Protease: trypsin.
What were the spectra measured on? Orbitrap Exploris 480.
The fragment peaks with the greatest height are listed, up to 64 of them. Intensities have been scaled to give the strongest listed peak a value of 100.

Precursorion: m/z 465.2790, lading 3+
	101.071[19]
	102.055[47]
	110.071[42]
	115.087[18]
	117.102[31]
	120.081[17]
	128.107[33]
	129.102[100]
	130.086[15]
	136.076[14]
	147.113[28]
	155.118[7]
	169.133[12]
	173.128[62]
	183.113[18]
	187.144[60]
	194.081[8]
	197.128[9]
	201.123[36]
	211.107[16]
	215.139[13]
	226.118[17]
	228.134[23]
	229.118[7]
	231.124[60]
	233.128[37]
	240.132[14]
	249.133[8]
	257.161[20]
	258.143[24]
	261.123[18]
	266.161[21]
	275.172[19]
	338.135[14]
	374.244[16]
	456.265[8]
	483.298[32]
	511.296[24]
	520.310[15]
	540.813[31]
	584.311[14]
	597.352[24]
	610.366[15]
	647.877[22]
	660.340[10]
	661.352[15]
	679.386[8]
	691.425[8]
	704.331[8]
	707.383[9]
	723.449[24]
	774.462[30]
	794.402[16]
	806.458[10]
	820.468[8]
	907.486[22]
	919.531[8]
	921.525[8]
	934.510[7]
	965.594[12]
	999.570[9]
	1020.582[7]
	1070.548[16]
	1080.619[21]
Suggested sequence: VTLDGGKLVHVQK, 99%
Chemical formula: C62H108N18O18
Monoisotopic mass: 1392.8089 Da
Precursor error: +4.5 ppm
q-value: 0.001
Measured neutral mass: 1392.815 Da
Order taken from the database: G5-K7
Peaks accounted for: 101.071: imm Q; 110.071: imm H; 129.102: y(1)-H2O; 130.086: y(1)-NH3; 147.113: y(1); 173.128: a(2); 183.113: b(2)-H2O; 201.123: b(2); 257.161: y(2)-H2O; 258.143: y(2)-NH3; 275.172: y(2); 374.244: y(3); 483.298: y(9)^2+; 511.296: y(4); 540.813: y(10)^2+; 597.352: y(11)^2+; 610.366: y(5); 647.877: y(12)^2+; 723.449: y(6); 965.594: y(9); 1020.582: b(10); 1080.619: y(10)